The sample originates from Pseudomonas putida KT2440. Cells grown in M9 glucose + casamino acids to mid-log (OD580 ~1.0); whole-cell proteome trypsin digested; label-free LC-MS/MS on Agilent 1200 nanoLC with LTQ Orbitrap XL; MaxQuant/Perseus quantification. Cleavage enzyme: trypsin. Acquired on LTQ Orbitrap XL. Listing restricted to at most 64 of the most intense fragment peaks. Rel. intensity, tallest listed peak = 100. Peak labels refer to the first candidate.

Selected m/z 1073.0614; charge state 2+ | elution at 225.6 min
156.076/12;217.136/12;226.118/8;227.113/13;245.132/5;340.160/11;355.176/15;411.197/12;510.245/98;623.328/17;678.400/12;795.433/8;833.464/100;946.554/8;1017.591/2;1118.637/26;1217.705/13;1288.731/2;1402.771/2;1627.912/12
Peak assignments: 156.076 -> y1 +H, 227.113 -> y2 +A, 510.245 -> y4 +PW, 623.328 -> y5 +L, 833.464 -> y7 +PI, 946.554 -> y8 +I, 1017.591 -> y9 +A, 1118.637 -> y10 +T, 1217.705 -> y11 +V, 1288.731 -> y12 +A, 1402.771 -> y13 +N, 1627.912 -> y15 +PQ, 245.132 -> b2 +MI, 217.136 -> a2, 226.118 -> internal-PQ, 340.160 -> internal-PQN, 355.176 -> internal-PWA, 411.197 -> internal-PQNA, 678.400 -> internal-PILPWA
Proposed peptide: MIEGSPQNAVTAIPILPWAH
Confidence: 0.99
Mods: none
Formula: C98H153N25O27S
Calculated monoisotopic mass: 2144.1088 Da
Share of listed intensity explained: 98%
Cleavages seen: 13 of 19
Residues the ladder does not order: M1-I2, E3-S5, P6-Q7, P14-I15, P17-W18